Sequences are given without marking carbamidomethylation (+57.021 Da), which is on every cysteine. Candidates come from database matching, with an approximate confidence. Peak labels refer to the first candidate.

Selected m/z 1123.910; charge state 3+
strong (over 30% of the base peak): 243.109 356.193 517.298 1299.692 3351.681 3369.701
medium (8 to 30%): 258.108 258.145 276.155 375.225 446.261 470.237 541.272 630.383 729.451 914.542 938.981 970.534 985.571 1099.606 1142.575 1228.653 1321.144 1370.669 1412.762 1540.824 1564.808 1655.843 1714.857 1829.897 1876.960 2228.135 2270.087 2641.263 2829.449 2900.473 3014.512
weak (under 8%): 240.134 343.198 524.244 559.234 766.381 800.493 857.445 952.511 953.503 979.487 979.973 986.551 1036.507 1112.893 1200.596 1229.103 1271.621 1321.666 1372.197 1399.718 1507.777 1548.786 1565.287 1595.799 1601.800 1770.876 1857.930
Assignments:
276.155  y(2)
375.225  y(3)
446.261  y(4)
517.298  y(5)
630.383  y(6)
729.451  y(7)
800.493  y(8)
914.542  y(9)
985.571  y(10)
1099.606  y(11)
1228.653  y(12)
1299.692  y(13)
1412.762  y(14)
1540.824  y(15)
1655.843  y(16)
1770.876  y(17)
1857.930  y(18)
2228.135  y(21)
1200.596  y(23)^2+
2829.449  y(27)
2900.473  y(28)
3014.512  y(29)
1507.777  y(29)^2+
243.109  b(2)
356.193  b(3)
470.237  b(4)
541.272  b(5)
857.445  b(8)
970.534  b(9)
1142.575  b(11)
1271.621  b(12)
1399.718  b(13)
1714.857  b(16)
1829.897  b(17)
979.487  b(18)^2+
2641.263  b(25)
1321.144  b(25)^2+
1370.669  b(26)^2+
258.145  y(2)-H2O
524.244  b(5)-NH3
952.511  b(9)-H2O
953.503  b(9)-NH3
3369.701  parent
Plausible peptides:
- NQLNASTKIGDEKLSDDQLAENANAVIAAVEK (very high)
PTMs: none | Explained intensity: 84% | Bonds covered: 26 of 31 | Protein match: Large ribosomal subunit protein uL1 (rpl1p, A0A060HL59) | Residues: 168-199 | Taxon: Nitrososphaera viennensis | Precursor neutral mass: 3368.708 Da | Order taken from the database: N1-Q2, S6-K8, G10-D11, E31-K32

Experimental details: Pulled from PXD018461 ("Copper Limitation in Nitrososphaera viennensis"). In terms of species, the sample is from Nitrososphaera viennensis EN76. Recorded for this sample: strain: EN76; material: cells; treatment: copper limitation (TETA chelator); time: 13 days; extract: TRIzol protein extract. Protease for the digest: trypsin. Run on Q Exactive Plus. Peaks come from MaxQuant's processed lists, in which most multiply charged fragments are given as 1+.